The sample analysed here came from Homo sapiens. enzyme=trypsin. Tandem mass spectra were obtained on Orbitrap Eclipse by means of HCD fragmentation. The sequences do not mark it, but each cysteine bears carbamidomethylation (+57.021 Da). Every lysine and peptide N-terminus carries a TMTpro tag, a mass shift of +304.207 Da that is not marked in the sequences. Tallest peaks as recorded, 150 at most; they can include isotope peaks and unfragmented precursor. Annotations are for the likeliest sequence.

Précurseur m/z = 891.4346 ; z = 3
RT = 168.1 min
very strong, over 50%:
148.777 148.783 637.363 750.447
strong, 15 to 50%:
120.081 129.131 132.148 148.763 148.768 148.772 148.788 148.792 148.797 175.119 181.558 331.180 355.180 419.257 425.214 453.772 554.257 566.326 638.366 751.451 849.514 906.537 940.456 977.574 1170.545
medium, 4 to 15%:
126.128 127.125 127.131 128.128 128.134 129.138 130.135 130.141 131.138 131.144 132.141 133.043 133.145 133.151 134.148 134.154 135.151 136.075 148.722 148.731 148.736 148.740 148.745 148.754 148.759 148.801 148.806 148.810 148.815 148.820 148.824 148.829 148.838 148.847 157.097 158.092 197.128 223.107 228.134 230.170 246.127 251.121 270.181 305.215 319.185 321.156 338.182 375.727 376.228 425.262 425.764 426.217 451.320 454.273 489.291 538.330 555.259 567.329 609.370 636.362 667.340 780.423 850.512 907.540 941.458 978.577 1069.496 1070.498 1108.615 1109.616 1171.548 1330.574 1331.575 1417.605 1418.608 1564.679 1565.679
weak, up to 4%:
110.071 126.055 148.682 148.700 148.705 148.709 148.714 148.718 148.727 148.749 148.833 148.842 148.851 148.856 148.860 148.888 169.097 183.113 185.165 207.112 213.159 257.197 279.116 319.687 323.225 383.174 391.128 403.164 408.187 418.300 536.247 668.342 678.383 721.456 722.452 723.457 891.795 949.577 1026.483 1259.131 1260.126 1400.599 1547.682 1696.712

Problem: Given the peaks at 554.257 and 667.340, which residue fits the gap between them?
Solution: That is a gap of 113.083, so it matches leucine or isoleucine (L/I) (residue mass 113.084).

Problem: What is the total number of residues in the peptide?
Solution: 20 residues in total.

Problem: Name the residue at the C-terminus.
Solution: Arginine, R.

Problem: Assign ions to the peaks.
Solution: 175.12 [y1 +R], 338.18 [y2 +Y], 425.21 [y3 +S], 554.26 [y4 +E], 667.34 [y5 +I], 780.42 [y6 +L], 940.46 [y7 +C], 1069.50 [y8 +E], 1170.55 [y9 +T], 1330.57 [y10 +C], 1417.61 [y11 +S], 1564.68 [y12 +F], 419.26 [b1 +N], 566.33 [b2 +F], 637.36 [b3 +A], 750.45 [b4 +I], 849.51 [b5 +V], 906.54 [b6 +G], 977.57 [b7 +A], 1108.62 [b8 +M], 158.09 [y1-NH3], 321.16 [y2-NH3], 408.19 [y3-NH3], 536.25 [y4-H2O], 538.33 [a2], 609.37 [a3], 722.45 [a4], 949.58 [a7], 157.10 [VG internal], 185.17 [IV-CO internal], 213.16 [IV internal], 228.13 [VGA internal], 251.12 [MF-CO internal], 270.18 [IVG internal], 279.12 [MF internal], 391.13 [CTE internal], 403.16 [ECL internal], 120.08 [immonium F], 133.04 [immonium C(cam)], 136.08 [immonium Y], 305.22 [intact tag], 126.13 [tag reporter], 127.13 [tag reporter], 127.13 [tag reporter], 128.13 [tag reporter], 128.13 [tag reporter], 129.13 [tag reporter], 129.14 [tag reporter], 130.14 [tag reporter], 130.14 [tag reporter], 131.14 [tag reporter], 131.14 [tag reporter], 132.14 [tag reporter], 132.15 [tag reporter], 133.15 [tag reporter], 133.15 [tag reporter], 134.15 [tag reporter], 134.15 [tag reporter], 135.15 [tag reporter], 426.22 [y3 isotope], 555.26 [y4 isotope], 567.33 [b2 isotope], 638.37 [b3 isotope], 668.34 [y5 isotope], 723.46 [a4 isotope], 751.45 [b4 isotope], 850.51 [b5 isotope], 907.54 [b6 isotope], 941.46 [y7 isotope], 978.58 [b7 isotope], 1070.50 [y8 isotope], 1109.62 [b8 isotope], 1171.55 [y9 isotope], 1331.58 [y10 isotope], 1418.61 [y11 isotope], 1565.68 [y12 isotope]

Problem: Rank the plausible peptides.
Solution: NFAIVGAMFSCTECLIESYR, probability 99%

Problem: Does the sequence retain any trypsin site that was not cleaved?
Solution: None were missed.

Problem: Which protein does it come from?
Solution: Mitochondrial import inner membrane translocase subunit Tim22 (TIMM22, Q9Y584), residues 128 to 147.